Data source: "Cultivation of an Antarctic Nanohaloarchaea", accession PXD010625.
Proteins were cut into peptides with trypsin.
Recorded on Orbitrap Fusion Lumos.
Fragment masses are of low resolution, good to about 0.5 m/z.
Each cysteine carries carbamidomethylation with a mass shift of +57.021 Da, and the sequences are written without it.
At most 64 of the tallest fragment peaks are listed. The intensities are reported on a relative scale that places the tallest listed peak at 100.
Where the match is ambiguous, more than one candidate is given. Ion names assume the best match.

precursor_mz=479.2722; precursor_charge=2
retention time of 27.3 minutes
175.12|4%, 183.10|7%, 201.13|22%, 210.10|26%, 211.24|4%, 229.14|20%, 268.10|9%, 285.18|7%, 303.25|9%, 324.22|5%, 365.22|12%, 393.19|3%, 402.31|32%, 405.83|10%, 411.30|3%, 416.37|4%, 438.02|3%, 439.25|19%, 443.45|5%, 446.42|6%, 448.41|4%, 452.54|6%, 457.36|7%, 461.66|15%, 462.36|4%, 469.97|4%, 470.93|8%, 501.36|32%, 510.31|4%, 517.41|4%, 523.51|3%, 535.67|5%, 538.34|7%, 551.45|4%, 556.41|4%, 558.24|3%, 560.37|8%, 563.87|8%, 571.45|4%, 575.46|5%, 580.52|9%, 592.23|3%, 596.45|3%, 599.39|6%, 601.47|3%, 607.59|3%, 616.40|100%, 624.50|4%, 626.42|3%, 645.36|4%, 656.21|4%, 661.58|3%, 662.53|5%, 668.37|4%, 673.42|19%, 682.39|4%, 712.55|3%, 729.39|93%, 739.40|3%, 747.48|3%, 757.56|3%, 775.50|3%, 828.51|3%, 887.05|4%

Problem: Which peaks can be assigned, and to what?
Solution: y1 +R (175.12) | y2 +Q (303.25) | y3 +V (402.31) | y4 +V (501.36) | y5 +D (616.40) | y6 +I (729.39) | y6++ (365.22) | y7 +V (828.51) | b2 +EV (229.14) | b4 +ID (457.36) | b5 +V (556.41) | y2-H2O (285.18) | y5-NH3 (599.39) | y6-NH3 (712.55) | y7-H2O++ (405.83) | b3-H2O (324.22) | b4-H2O (439.25) | b5-H2O (538.34) | a2 (201.13)

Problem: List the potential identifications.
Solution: EVIDVVQR 99%